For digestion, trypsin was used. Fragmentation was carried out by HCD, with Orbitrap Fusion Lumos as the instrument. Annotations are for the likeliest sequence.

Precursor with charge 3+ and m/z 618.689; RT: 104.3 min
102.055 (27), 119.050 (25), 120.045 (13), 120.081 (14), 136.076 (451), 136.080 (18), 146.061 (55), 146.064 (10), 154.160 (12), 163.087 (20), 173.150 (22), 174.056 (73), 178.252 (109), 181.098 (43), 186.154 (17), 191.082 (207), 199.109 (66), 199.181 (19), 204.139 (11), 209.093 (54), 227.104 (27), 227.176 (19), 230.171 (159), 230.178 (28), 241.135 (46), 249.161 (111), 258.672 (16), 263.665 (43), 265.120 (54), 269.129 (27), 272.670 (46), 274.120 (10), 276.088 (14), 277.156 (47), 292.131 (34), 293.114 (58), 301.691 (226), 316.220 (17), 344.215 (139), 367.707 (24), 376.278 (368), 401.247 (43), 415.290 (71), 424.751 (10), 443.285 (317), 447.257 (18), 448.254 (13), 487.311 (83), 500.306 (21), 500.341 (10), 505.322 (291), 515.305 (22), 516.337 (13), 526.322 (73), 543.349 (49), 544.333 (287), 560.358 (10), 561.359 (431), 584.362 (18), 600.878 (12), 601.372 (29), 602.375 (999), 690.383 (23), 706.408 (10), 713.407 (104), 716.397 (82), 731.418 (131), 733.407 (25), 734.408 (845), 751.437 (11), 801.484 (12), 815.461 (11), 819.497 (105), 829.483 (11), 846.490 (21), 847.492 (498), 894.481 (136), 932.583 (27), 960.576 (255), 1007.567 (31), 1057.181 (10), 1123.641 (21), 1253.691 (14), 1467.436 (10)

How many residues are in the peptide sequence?
Its length is 11 residues.

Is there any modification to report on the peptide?
Yes, the following: a TMT 6/10/11-plex tag on the N-terminus, oxidation to kynurenine on W4 and a TMT 6/10/11-plex tag on K11.

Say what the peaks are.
{"imm(E)": 102.055, "imm(Y)": 136.076, "internal EP-CO": 199.109, "internal IL-CO": 199.181, "internal EP-H2O": 209.093, "internal EP": 227.104, "internal IL": 227.176, "cleaved tag": 230.171, "internal LY-CO": 249.161, "internal YE-CO": 265.120, "internal TW[Trp->Kynurenin]-H2O": 274.120, "internal LY": 277.156, "internal TW[Trp->Kynurenin]": 292.131, "internal YE": 293.114, "y3++": 301.691, "a1": 316.220, "b1": 344.215, "y1": 376.278, "a2": 415.290, "b2": 443.285, "y2-H2O": 487.311, "y2": 505.322, "a3": 516.337, "b3-H2O": 526.322, "b3": 544.333, "y3-H2O": 584.362, "y3": 602.375, "a4": 706.408, "y4-H2O": 713.407, "b4-H2O": 716.397, "y4": 731.418, "b4": 734.408, "a5": 819.497, "b5-H2O": 829.483, "b5": 847.492, "y5": 894.481, "a6": 932.583, "b6": 960.576, "y6": 1007.567, "b7": 1123.641}

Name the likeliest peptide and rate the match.
[TMT6plex]-NVTW[Trp->Kynurenin]ILYEPEK[TMT6plex] 0.90